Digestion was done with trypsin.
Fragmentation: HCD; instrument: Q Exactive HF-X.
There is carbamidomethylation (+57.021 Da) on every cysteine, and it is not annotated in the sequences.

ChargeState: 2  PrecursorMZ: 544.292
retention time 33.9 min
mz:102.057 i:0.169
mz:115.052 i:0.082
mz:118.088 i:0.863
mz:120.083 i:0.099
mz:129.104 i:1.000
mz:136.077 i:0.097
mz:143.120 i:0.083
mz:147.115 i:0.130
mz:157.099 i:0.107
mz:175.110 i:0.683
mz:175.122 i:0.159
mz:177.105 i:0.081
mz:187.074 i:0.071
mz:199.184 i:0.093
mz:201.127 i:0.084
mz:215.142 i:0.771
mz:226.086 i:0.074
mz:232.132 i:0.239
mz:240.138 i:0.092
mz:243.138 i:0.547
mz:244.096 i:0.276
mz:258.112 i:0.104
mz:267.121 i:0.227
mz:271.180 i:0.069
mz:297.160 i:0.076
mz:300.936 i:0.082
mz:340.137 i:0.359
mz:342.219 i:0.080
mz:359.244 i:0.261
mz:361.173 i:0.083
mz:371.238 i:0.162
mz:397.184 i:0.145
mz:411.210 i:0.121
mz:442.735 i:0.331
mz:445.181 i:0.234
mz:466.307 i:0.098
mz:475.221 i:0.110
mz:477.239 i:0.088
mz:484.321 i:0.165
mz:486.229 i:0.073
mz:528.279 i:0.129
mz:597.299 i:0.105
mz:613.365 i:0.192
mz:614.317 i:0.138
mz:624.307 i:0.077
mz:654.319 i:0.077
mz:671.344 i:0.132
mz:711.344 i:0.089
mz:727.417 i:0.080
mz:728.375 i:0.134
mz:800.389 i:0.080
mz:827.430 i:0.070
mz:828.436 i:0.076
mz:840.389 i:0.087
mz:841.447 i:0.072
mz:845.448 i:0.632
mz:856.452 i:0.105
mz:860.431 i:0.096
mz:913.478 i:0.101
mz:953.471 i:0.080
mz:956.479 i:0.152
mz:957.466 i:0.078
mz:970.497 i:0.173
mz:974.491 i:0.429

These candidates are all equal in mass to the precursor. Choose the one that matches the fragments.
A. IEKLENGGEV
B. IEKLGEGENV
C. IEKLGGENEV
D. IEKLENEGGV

Answer: D
Matched b and y fragment ions: 10 for A, 9 for B, 8 for C and 13 for D.

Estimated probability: 99%
Marked peaks:
  118.088 y1
  175.110 y2
  232.132 y3
  361.173 y4
  475.221 y5
  845.448 y8
  974.491 y9
  243.138 b2
  371.238 b3
  484.321 b4
  613.365 b5
  856.452 b7
  913.478 b8
  970.497 b9
  157.099 y2-H2O
  827.430 y8-H2O
  956.479 y9-H2O
  957.466 y9-NH3
  466.307 b4-H2O
  953.471 b9-NH3
  477.239 b9-NH3++
  215.142 a2
  115.052 GG internal
  187.074 EG internal
  226.086 EN-H2O internal
  244.096 EN internal
  486.229 LENE internal
  102.057 E immonium